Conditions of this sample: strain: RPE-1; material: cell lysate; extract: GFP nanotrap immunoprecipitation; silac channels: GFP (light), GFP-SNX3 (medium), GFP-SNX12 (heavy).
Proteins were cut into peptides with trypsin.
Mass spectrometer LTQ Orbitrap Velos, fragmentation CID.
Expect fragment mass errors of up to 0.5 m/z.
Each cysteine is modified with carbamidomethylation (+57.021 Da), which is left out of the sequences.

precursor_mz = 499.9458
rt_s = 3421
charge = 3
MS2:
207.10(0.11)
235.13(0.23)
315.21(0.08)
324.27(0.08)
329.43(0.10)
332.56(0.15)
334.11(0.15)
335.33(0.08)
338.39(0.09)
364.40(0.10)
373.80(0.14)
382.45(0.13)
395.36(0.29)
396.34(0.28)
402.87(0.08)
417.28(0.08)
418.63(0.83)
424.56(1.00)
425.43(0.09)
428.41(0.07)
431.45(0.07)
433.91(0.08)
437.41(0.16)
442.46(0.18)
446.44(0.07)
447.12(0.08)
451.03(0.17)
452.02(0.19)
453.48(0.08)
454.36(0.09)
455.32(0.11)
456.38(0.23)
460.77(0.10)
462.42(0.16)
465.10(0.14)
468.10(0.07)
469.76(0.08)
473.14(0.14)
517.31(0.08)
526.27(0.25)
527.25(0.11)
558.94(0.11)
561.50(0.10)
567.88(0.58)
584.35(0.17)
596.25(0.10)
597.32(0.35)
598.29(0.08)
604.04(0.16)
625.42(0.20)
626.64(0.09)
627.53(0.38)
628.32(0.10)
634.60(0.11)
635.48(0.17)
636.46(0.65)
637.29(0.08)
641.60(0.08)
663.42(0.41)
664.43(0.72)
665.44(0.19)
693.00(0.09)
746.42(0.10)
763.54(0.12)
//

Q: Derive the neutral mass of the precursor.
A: Take the m/z, subtract 1.00728, multiply what remains by 3, and you get 1496.816 Da.

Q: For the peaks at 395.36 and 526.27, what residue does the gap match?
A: Observed difference: 130.91. Matching residue: methionine (M). Residue mass: 131.04.

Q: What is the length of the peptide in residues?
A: It has 13 residues.

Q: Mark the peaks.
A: {"395.36": "y3 +PIR[+10.0083]", "526.27": "y4 +M", "597.32": "y5 +A", "460.77": "y8++ +EGH", "517.31": "y9++ +L", "567.88": "y10++ +T", "636.46": "y11++ +H", "424.56": "y11+++", "693.00": "y12++ +L", "527.25": "y4 iso1", "598.29": "y5 iso1"}

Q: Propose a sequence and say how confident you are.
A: LLHTLEGHAMPIR[+10.0083] (99%)

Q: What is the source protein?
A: Superkiller complex protein 8 (SKIC8, Q9GZS3), residues 182 to 194.